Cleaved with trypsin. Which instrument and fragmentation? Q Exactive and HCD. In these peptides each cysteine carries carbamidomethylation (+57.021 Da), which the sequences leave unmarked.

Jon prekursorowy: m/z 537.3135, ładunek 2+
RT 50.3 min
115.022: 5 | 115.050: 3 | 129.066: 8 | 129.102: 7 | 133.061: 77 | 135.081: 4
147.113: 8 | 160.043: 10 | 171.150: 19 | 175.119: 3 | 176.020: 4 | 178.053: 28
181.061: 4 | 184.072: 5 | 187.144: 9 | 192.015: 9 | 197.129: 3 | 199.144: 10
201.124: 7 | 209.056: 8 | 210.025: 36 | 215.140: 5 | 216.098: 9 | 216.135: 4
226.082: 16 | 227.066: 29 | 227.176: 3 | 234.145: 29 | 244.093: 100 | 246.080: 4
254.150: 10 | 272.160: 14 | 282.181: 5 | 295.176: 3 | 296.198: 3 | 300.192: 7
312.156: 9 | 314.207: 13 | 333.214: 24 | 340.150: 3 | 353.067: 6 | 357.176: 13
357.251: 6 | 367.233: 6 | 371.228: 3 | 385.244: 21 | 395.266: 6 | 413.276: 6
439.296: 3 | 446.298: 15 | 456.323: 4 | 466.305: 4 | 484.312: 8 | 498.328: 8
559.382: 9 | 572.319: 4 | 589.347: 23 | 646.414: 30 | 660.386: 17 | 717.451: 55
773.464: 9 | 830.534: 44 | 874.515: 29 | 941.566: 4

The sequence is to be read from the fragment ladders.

The precursor, m/z 537.3135 with charge state 2+, has neutral mass 1072.612 Da.

The y-ion series, read from the C-terminus, with a start of 19.018 (water plus a proton):
y1 147.113: +128.095 = K
y2 234.145: +87.032 = S
y3 333.214: +99.069 = V
y4 446.298: +113.084 = L/I
y5 559.382: +113.084 = L/I
y6 646.414: +87.032 = S
y7 717.451: +71.037 = A
y8 830.534: +113.083 = L/I
The gap from the last y ion to the whole peptide (MH+) is 243.09, which corresponds to a gap consistent with D + Q, or E + N, or G + W

From a start of one proton (1.007), the b ions read from the N-terminal end:
b2 244.093: +243.086 = a gap consistent with D + Q, or E + N, or G + W
b3 357.176: +113.083 = L/I

Partial sequence: <gap 243.086>LASLLVSK. L stands for leucine or isoleucine, which have the same mass.

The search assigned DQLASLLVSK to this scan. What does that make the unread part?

- DQ: calculated 243.086, observed 243.086
Calculated mass 1072.613 Da; observed 1072.612 Da.

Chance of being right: 99%
Matched peaks:
129.102 → y1-H2O
147.113 → y1
201.124 → int. SL
216.098 → a2
216.135 → y2-H2O
226.082 → b2-H2O
227.066 → b2-NH3
227.176 → int. LL
234.145 → y2
244.093 → b2
254.150 → int. LAS-H2O
272.160 → int. LAS
282.181 → int. LVS-H2O
296.198 → int. SLL-H2O
300.192 → int. LVS
314.207 → int. SLL
333.214 → y3
340.150 → b3-NH3
357.176 → b3
385.244 → int. LASL
413.276 → int. SLLV
446.298 → y4
559.382 → y5
646.414 → y6
717.451 → y7
830.534 → y8
941.566 → y9-NH3